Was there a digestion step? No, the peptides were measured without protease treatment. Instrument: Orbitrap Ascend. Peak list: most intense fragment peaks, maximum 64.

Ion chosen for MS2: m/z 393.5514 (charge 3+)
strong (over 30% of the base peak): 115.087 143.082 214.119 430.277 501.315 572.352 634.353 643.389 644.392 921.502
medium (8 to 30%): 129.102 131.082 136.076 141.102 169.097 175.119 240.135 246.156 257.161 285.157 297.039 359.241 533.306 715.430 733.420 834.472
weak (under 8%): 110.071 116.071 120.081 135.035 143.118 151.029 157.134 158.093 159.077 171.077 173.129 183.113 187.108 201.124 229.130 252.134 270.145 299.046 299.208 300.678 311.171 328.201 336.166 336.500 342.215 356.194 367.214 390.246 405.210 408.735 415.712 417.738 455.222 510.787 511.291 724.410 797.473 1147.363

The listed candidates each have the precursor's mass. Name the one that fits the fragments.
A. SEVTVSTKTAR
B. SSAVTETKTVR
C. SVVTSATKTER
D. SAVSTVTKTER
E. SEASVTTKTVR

D. Series b and y, matched ions: 2 for A, 5 for B, 5 for C, 11 for D and 1 for E.

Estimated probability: 0.99
Peaks accounted for: 921.50 is y8; 634.35 is y5; 175.12 is y1; 131.08 is a2; 733.42 is y6; 240.14 is b3-H2O; 533.31 is y4; 834.47 is y7; 158.09 is y1-NH3; 405.21 is y3; 367.21 is y6^2; 159.08 is b2; 417.74 is y7^2; 510.79 is y9^2; 408.74 is y7-H2O^2